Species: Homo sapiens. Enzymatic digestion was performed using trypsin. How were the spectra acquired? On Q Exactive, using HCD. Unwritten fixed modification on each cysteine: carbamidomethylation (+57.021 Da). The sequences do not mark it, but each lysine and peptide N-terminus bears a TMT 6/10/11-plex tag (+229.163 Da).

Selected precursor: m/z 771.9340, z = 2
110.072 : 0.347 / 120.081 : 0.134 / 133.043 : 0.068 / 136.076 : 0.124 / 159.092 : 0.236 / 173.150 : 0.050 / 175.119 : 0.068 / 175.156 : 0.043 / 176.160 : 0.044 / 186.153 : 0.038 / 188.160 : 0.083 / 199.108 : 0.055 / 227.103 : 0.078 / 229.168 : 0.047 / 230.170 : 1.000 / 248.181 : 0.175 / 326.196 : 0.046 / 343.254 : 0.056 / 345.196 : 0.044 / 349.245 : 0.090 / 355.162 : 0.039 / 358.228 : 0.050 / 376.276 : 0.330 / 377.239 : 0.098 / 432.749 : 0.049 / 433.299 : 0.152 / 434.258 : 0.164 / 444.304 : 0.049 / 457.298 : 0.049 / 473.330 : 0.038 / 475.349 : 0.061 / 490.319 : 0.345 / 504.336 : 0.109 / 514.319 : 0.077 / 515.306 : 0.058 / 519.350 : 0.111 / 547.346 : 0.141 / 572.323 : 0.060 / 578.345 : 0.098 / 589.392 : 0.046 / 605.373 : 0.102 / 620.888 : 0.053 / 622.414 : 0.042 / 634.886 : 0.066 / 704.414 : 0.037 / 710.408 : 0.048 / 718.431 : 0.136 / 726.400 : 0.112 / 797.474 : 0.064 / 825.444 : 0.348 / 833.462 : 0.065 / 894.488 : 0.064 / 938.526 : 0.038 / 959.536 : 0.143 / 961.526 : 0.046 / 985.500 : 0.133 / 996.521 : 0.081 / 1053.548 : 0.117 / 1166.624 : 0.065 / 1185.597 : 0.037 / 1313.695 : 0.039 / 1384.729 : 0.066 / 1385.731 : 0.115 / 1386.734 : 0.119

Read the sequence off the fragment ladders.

With m/z 771.9340 and charge 2+, the precursor has a neutral mass of 1541.853 Da.

Here is the y series, read from the C-terminus and starting from water plus a proton (19.018):
y1 376.276: +357.258 = K(+229.16)
y2 490.319: +114.043 = N
y4 718.431: +228.112 = a gap that may be D + L/I, or E + V, or M + P (this step gives no order)
y5 833.462: +115.031 = D
y6 996.521: +163.059 = Y
y8 1166.624: +170.103 = a gap that may be A + V, or G + L/I (this step gives no order)
From the end of the y ladder to the whole peptide (MH+): 376.24 = F with the terminal +229.16

b ions read from the N-terminal end; the starting point is a proton (1.007):
b1 377.239: +376.232 = F with the terminal +229.16
b2 434.258: +57.019 = G
b3 547.346: +113.088 = L/I
b4 710.408: +163.062 = Y
b5 825.444: +115.036 = D
b6 938.526: +113.082 = L/I
b7 1053.548: +115.022 = D
Whole peptide (MH+, less water) minus the last b ion: 471.30 = a gap that may be K(+229.16) + N (this step gives no order)

Assigned peptide FGIYDIDNK, theoretical mass 1541.850 Da. The ladders do not distinguish L from I.

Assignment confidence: 99%
Peak assignments: 376.28 -> y1 | 490.32 -> y2 | 718.43 -> y4 | 833.46 -> y5 | 996.52 -> y6 | 1166.62 -> y8 | 377.24 -> b1 | 434.26 -> b2 | 547.35 -> b3 | 710.41 -> b4 | 825.44 -> b5 | 938.53 -> b6 | 1053.55 -> b7 | 349.25 -> a1 | 519.35 -> a3 | 120.08 -> immonium F | 136.08 -> immonium Y | 230.17 -> intact tag